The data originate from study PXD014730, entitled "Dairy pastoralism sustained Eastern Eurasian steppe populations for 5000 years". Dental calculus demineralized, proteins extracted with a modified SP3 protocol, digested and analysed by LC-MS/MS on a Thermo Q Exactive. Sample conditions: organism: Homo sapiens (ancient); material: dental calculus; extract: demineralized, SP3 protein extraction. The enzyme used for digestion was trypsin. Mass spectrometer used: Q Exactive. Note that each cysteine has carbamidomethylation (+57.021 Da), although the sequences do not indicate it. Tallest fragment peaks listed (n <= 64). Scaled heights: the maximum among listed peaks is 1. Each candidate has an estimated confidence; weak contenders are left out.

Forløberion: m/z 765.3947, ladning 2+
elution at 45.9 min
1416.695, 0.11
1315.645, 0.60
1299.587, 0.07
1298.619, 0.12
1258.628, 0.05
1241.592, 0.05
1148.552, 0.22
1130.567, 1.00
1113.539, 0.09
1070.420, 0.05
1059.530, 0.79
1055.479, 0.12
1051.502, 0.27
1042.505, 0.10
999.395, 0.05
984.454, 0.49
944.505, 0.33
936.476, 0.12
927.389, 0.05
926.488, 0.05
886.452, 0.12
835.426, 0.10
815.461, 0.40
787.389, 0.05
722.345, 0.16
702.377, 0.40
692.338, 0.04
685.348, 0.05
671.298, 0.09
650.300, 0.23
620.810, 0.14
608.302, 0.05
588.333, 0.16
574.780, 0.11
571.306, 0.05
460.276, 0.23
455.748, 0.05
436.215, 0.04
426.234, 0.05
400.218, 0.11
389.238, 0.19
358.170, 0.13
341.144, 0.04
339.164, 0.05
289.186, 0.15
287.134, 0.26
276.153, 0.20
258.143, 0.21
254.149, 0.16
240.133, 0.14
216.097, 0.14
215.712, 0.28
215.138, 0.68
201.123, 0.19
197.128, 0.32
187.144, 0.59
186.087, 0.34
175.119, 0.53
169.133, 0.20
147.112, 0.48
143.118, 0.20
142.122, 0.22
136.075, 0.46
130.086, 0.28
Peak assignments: {"147.112": "y_1", "276.153": "y_2", "389.238": "y_3", "460.276": "y_4", "588.333": "y_5", "702.377": "y_6", "815.461": "y_7", "944.505": "y_8", "1059.530": "y_9", "1130.567": "y_10", "1258.628": "y_11", "1315.645": "y_12", "1416.695": "y_13", "215.138": "b_2", "400.218": "b_4", "130.086": "y_1-NH3", "258.143": "y_2-H2O", "571.306": "y_5-NH3", "685.348": "y_6-NH3", "926.488": "y_8-H2O", "1042.505": "y_9-NH3", "1113.539": "y_10-NH3", "1241.592": "y_11-NH3", "620.810": "y_11-H2O++", "1298.619": "y_12-NH3", "197.128": "b_2-H2O", "254.149": "b_3-H2O", "187.144": "a_2", "186.087": "int(GQ)", "287.134": "int(TGQ)", "358.170": "int(TGQA)"}
Leading candidate: ITGQADELNQALEK (0.99)
Mods: none; Elemental formula: C64H108N18O25; Calculated mass: 1528.7733 Da; Intensity explained: 63%; Bond coverage: 13 of 13; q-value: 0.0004